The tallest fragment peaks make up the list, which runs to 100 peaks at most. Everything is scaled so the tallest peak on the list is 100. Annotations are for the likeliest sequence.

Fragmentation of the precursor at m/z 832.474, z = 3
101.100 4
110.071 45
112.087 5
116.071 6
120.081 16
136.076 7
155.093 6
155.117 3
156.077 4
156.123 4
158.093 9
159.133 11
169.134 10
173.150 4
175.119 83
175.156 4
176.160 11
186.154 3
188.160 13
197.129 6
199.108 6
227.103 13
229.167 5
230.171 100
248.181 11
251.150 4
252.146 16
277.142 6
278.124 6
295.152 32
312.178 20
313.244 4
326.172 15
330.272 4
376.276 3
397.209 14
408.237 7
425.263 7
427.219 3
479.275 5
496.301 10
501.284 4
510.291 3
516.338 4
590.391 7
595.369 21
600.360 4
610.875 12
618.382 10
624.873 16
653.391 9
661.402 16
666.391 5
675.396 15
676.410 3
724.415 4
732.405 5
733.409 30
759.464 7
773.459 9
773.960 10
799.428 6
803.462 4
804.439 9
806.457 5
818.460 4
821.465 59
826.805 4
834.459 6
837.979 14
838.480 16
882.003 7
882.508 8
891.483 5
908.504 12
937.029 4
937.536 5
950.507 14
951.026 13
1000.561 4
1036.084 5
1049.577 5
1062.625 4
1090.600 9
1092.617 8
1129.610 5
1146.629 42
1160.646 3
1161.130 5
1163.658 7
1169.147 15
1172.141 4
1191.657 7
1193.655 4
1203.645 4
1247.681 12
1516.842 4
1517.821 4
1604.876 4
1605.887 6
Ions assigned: 110.071: imm H | 112.087: imm R-NH3 | 120.081: imm F | 158.093: y1-NH3+ | 169.134: int PV-CO | 175.119: y1+ | 197.129: int PV | 199.108: int TP | 227.103: int EP | 230.171: intact tag | 251.150: int IH | 295.152: y2-NH3+ | 312.178: y2+ | 326.172: int PVE | 397.209: int PEVA | 408.237: y3-NH3+ | 425.263: y3+ | 427.219: int TPVE | 479.275: y4-NH3+ | 496.301: y4+ | 510.291: int PEVAI | 516.338: int TGK[TMT6plex] | 590.391: a3+ | 595.369: y5+ | 618.382: b3+ | 624.873: b7++ | 666.391: b8-H2O++ | 675.396: b8++ | 724.415: y6+ | 733.409: b4+ | 773.459: b10++ | 773.960: b10++ iso1 | 804.439: y7-NH3+ | 806.457: a5+ | 821.465: y7+ | 826.805: p-NH3+++ | 834.459: b5+ | 837.979: b11++ | 838.480: b11++ iso1 | 882.003: y14++ | 882.508: y14++ iso1 | 891.483: b6+ | 950.507: y8+ | 951.026: b13++ | 1000.561: b14++ | 1036.084: b15++ | 1049.577: y9+ | 1092.617: b16++ | 1129.610: y10-NH3+ | 1146.629: y10+ | 1247.681: y11+
Proposed peptide: [Acetyl]-AFK[TMT6plex]DTGK[TMT6plex]TPVEPEVAIHR [confident]
PTMs: acetylation on the N-terminus, a TMT 6/10/11-plex tag on K3 and a TMT 6/10/11-plex tag on K7
Formula: C107[13C]8H185N27[15N]2O32
Intensity explained: 72%
Bond coverage: 15 of 17

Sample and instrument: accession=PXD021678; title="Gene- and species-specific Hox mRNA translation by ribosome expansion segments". This one is from Mus musculus. The enzyme used for digestion was trypsin. These are HCD spectra acquired on LTQ Orbitrap Elite.